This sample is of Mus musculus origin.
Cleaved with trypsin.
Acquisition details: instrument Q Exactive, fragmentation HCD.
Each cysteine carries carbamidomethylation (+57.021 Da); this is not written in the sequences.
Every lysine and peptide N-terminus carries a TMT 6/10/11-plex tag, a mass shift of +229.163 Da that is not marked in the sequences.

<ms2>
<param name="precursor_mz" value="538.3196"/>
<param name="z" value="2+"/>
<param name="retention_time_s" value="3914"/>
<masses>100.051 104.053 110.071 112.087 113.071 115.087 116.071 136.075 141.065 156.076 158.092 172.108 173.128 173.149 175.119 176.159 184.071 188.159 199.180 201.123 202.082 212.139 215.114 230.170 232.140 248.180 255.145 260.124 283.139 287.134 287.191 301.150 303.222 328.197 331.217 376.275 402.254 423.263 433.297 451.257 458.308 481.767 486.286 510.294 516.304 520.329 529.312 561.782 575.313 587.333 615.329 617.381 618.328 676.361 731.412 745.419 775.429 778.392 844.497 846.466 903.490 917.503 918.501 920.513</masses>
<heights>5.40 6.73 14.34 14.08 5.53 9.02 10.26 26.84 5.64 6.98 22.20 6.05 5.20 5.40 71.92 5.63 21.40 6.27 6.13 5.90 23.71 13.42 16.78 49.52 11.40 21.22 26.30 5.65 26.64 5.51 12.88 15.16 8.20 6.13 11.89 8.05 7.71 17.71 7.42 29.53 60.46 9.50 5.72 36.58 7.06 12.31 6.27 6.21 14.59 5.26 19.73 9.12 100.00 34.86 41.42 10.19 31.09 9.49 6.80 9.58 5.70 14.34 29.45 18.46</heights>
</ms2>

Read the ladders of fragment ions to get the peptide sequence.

The precursor sits at m/z 538.3196 with charge 2+, so the neutral mass is 1074.625 Da.

Reading the y ions from the C-terminus, with water plus a proton (19.018) as the start:
y1 175.119: +156.101 = R
y2 232.140: +57.021 = G
y4 458.308: +226.168 = tentatively L/I + L/I
y ion 745.419: +287.111 = a mass that would fit T + W
Spacing between the final y ion and MH+: 330.21 = T with the terminal +229.16

From the N-terminus, the b series, with one proton (1.007) as its origin:
b1 331.217: +330.210 = T with the terminal +229.16
b2 402.254: +71.037 = A
b4 618.328: +216.074 = a mass that would fit D + T, or E + S
b5 731.412: +113.084 = L/I
b6 844.497: +113.085 = L/I
From the last b ion to the whole peptide (MH+, less water): 213.12 = a mass that would fit G + R, or N + V

That gives TA[gap 216.074]LLGR; these steps do not settle the rest. Read L as L or I.

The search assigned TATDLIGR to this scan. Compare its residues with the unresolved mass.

The gap of 216.074 is TD, calculated 216.075.
Calculated mass 1074.624 Da; observed 1074.625 Da.

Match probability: 0.99
Fragment assignments: immonium R-NH3 at 112.09 | y1-NH3 at 158.09 | y1 at 175.12 | y2-NH3 at 215.11 | tag ion at 230.17 | y2 at 232.14 | a1 at 303.22 | y3-NH3 at 328.20 | b1 at 331.22 | b2 at 402.25 | y4 at 458.31 | precursor-H2O^2+ at 529.31 | b4 at 618.33 | b5 at 731.41 | y7 at 745.42 | b6 at 844.50
Likely co-fragmented peptide: ANAEYMSPSGK [z=3] - y1 at 376.28 | y2 at 433.30 | b3 at 486.29 | y3 at 520.33 | b4 at 615.33 | y4 at 617.38 | b5 at 778.39